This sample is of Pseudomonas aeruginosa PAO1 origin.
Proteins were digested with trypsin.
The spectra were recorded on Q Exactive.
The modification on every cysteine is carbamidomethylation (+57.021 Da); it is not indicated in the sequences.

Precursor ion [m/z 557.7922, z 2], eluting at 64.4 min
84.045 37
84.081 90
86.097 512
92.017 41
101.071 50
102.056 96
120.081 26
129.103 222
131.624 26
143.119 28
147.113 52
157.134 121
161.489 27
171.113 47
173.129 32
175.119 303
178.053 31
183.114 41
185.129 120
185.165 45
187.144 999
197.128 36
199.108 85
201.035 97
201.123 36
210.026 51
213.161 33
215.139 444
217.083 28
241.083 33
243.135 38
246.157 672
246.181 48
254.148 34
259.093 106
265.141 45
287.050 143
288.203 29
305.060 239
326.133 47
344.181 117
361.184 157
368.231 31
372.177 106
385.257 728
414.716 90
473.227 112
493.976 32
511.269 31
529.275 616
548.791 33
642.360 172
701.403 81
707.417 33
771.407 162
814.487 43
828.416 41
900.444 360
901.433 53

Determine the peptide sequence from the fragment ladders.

Given a precursor m/z of 557.7922 and a charge of 2+, the neutral mass equals 1113.570 Da.

The y ladder begins at 19.018 (water plus a proton) and is read from the C-terminus:
y1 175.119: +156.101 = R
y2 246.157: +71.038 = A
y3 361.184: +115.027 = possibly D
y5 529.275: +168.091 = perhaps A + P (order unknown)
y6 642.360: +113.085 = L/I
y7 771.407: +129.047 = E
y8 900.444: +129.037 = E
Last y ion to whole peptide (MH+): 214.13 = perhaps L/I + T (order unknown)

b series (read from the N-terminus; start 1.007, a proton):
b2 215.139: +214.132 = perhaps L/I + T (order unknown)
b3 344.181: +129.042 = E
b4 473.227: +129.046 = E

That gives {214.132}EEL{168.091}{115.027}AR; these steps do not settle the rest. Leu and Ile weigh the same, so both are written L.

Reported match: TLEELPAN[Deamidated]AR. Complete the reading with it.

214.132: TL, 214.132 by calculation
168.091: PA, 168.090 by calculation
115.027: N[Deamidated], 115.027 by calculation
Total: 1113.567 Da calculated, 1113.570 Da from the precursor.

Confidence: confident, 99%
Fragment assignments:
| m/z | ion |
|---|---|
| 84.045 | Imm-E-H2O |
| 86.097 | Imm-L/I |
| 102.056 | Imm-E |
| 175.119 | y1 |
| 187.144 | a2 |
| 197.128 | b2-H2O |
| 215.139 | b2 |
| 241.083 | internal EE-H2O |
| 243.135 | internal LE |
| 246.157 | y2 |
| 259.093 | internal EE |
| 265.141 | y5++ |
| 344.181 | b3 |
| 361.184 | y3 |
| 372.177 | internal LEE |
| 473.227 | b4 |
| 529.275 | y5 |
| 548.791 | precursor-H2O++ |
| 642.360 | y6 |
| 771.407 | y7 |
| 900.444 | y8 |